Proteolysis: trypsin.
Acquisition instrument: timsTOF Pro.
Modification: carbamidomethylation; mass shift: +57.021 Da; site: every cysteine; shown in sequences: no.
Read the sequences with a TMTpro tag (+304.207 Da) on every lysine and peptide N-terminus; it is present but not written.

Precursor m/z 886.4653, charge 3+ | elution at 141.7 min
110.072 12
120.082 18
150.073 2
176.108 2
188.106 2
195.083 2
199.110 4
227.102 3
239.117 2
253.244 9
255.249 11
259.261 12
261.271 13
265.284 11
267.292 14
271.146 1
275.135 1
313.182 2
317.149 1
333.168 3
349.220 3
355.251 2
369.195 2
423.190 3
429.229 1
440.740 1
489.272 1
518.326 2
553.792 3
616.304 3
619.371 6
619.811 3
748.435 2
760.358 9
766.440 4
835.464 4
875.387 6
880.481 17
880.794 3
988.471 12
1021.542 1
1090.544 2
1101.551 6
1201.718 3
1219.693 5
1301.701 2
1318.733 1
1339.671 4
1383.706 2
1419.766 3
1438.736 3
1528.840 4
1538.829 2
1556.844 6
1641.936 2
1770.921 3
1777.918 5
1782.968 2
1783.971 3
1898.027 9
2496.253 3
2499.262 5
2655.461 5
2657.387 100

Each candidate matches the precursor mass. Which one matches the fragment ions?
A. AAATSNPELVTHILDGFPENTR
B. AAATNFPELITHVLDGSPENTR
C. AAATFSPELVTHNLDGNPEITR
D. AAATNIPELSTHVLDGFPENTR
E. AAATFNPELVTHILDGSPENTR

Candidate E.

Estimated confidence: high, 99%
Assigned peaks: {"parent": 2657.387, "imm F": 120.082, "b(6)": 880.481, "imm H": 110.072, "y(9)": 988.471, "y(7)": 760.358, "b(15)": 1898.027, "b(4)": 619.371, "y(10)": 1101.551, "b(12)": 1556.844, "y(8)": 875.387, "y(16)": 1777.918, "y(12)": 1339.671, "b(5)": 766.440, "b(13)^2+": 835.464, "a(12)": 1528.840, "b(11)": 1419.766, "y(13)": 1438.736, "parent-NH3^3+": 880.794, "y(5)": 616.304, "y(11)^2+": 619.811, "b(5)-H2O": 748.435, "b(3)": 518.326, "b(12)-H2O": 1538.829, "b(10)-NH3": 1301.701, "b(10)": 1318.733, "b(17)^2+": 1021.542}